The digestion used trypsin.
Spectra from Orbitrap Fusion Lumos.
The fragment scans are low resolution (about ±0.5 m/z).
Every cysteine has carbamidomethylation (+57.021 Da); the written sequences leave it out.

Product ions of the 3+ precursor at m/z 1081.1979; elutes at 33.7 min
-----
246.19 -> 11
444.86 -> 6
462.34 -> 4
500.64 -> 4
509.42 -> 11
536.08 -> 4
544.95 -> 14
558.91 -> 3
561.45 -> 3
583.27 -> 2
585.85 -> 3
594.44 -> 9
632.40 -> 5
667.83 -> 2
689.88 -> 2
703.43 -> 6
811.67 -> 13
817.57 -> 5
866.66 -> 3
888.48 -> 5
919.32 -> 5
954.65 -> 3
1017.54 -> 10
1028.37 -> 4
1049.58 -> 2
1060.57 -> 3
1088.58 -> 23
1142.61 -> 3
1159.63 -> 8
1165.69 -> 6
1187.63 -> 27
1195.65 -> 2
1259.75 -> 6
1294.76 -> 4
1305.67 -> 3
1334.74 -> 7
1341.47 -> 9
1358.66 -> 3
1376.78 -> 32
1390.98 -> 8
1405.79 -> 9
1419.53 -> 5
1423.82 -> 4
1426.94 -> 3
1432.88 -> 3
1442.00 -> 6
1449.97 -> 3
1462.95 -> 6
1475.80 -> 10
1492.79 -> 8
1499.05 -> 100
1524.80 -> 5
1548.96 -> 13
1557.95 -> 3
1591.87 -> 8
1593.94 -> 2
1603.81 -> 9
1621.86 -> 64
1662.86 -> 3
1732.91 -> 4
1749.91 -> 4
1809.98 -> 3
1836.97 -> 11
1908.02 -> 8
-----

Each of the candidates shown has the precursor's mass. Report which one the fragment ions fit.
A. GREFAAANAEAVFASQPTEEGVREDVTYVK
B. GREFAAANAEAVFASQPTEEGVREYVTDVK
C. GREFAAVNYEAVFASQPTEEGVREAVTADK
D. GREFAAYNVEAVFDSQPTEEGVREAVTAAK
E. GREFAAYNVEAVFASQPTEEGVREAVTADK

Candidate B. Matched fragment ions of the b and y series: 36 for A, 38 for B, 9 for C, 10 for D and 9 for E.

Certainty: confident, 99%
Fragment matches: y2 = 246.19, b9^2+ = 444.86, y4 = 462.34, b10^2+ = 509.42, b11^2+ = 544.95, b12^2+ = 594.44, b6 = 632.40, b13^2+ = 667.83, b7 = 703.43, y14^2+ = 811.67, b8 = 817.57, y15-H2O^2+ = 866.66, b9 = 888.48, y17^2+ = 954.65, b10 = 1017.54, a11 = 1060.57, b11 = 1088.58, a12 = 1159.63, y10 = 1165.69, b12 = 1187.63, b24^2+ = 1259.75, y11 = 1294.76, y24^2+ = 1305.67, b13 = 1334.74, y25^2+ or b25^2+ = 1341.47, y26^2+ = 1376.78, b26^2+ = 1390.98, b14 = 1405.79, y12 = 1423.82, b15-NH3 = 1475.80, b15 = 1492.79, b28^2+ = 1499.05, y13 = 1524.80, y14-H2O or b16-NH3 = 1603.81, y14 = 1621.86, y15-NH3 = 1732.91, y15 = 1749.91, y16 = 1836.97, y17 = 1908.02